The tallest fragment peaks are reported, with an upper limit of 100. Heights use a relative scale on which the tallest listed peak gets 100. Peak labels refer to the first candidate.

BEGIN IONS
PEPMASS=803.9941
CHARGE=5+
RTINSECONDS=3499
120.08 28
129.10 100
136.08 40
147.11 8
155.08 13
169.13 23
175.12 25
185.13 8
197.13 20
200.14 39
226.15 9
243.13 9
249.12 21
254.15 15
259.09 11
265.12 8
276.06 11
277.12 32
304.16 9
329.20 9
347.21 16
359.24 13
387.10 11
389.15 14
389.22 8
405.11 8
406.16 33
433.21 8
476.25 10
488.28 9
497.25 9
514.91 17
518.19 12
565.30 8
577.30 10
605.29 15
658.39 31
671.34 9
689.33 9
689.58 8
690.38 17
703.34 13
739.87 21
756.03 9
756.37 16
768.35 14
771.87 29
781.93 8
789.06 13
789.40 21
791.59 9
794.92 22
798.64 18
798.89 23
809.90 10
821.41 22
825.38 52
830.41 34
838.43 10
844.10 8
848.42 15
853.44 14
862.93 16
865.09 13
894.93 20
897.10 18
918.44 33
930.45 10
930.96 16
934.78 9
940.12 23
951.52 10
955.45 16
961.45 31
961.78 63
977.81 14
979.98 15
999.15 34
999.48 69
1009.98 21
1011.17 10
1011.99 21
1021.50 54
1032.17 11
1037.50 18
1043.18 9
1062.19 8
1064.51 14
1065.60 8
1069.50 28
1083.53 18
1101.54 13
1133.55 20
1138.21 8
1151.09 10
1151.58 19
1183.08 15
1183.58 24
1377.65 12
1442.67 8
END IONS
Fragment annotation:
y25^3 13C: 999.48
y24^3 13C: 961.78
b9: 1021.50
b7: 825.38
imm Y: 136.08
b2: 200.14
y25^3: 999.15
y23^3: 918.44
internal FEE: 406.16
internal FE: 277.12
y6: 658.39
y24^3: 961.45
y13^2: 771.87
imm F: 120.08
y18^2: 1069.50
y1: 175.12
y20^2 13C: 1183.58
internal PV-CO: 169.13
y14^2: 821.41
internal FE-CO: 249.12
y13-CH4SO^2: 739.87
y17^2: 1011.99
y20^3 13C: 789.40
y19^2: 1133.55
internal PV: 197.13
y15^2: 894.93
y20-CH4SO^2 13C: 1151.58
y28^3: 1083.53
y18-CH4SO^2: 1037.50
y13^3: 514.91
b3: 347.21
b16-H2O^2: 930.96
y15-CH4SO^2: 862.93
y19^3 13C: 756.37
y17-CH4SO^2: 979.98
y20^2: 1183.08
internal GPV: 254.15
b5: 605.29
y27^3: 1064.51
b6: 768.35
internal C(cam)DI: 389.15
y22^3: 865.09
y19-CH4SO^2: 1101.54
internal GP: 155.08
y12^2: 703.34
y3: 359.24
y20^3: 789.06
internal IEC(cam)D: 518.19
y26^3: 1032.17
internal C(cam)D: 276.06
internal EE: 259.09
internal EC(cam)D-H2O: 387.10
y16^2: 930.45
b4: 476.25
y20-CH4SO^2: 1151.09
a5: 577.30
y12-CH4SO^2: 671.34
internal IE: 243.13
b3-H2O: 329.20
y19^3: 756.03
y4: 488.28
internal EC(cam)D: 405.11
internal AI: 185.13
y10^2: 565.30
Peptide: AKFEEYGPVIEC(cam)DIVKDYAFVHM(ox)ERAEDAVEAIR
Posterior probability: 0.90
Mods: carbamidomethylation on C12 and oxidation on M23
Calculated mass: 4014.9132 Da
Explained intensity: 71%

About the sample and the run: Species: Homo sapiens. Protein digestion was performed with trypsin. Fragmentation method: HCD.